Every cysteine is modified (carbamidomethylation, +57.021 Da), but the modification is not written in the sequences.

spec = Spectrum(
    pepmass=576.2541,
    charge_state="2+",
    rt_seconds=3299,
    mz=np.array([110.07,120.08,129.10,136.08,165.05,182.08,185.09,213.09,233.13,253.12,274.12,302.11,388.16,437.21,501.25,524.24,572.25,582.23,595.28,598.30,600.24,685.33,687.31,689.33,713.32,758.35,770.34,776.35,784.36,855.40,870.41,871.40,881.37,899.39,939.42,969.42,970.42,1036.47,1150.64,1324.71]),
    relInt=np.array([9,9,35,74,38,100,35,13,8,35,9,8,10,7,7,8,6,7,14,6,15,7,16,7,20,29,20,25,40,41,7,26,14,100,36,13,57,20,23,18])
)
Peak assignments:
182.08: y1
253.12: y2
776.35: y7
939.42: y8
1036.47: y9
213.09: b2
600.24: b5
713.32: b6
770.34: b7
899.39: b8
970.42: b9
758.35: y7-H2O
582.23: b5-H2O
881.37: b8-H2O
185.09: a2
572.25: a5
685.33: a6
871.40: a8
388.16: int YSH
437.21: int HLGE
501.25: int YSHL
598.30: int PYSHL
110.07: H immonium
136.08: Y immonium
Interpretation: DPYSHLGEAY
Estimated confidence: 99%
PTMs: none; Molecular formula: C52H70N12O18; Calculated mass: 1150.4931 Da; Mass error: +0.5 ppm; Bonds covered: 8 of 9; Observed mass: 1150.494 Da; Order taken from the database: S4-H5

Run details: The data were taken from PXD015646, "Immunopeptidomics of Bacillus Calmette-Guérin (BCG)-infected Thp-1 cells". Sample details: organism: Homo sapiens infected with Mycobacterium bovis BCG; strain: THP-1; material: macrophage-like cells (PMA-differentiated); treatment: infection with BCG-GFP; extract: HLA class I-bound peptides (W6/32 immunoprecipitation); fraction: pooled odd HPLC fractions. Data were acquired on peptides that had not been treated with a protease. The data come from Orbitrap Fusion Lumos.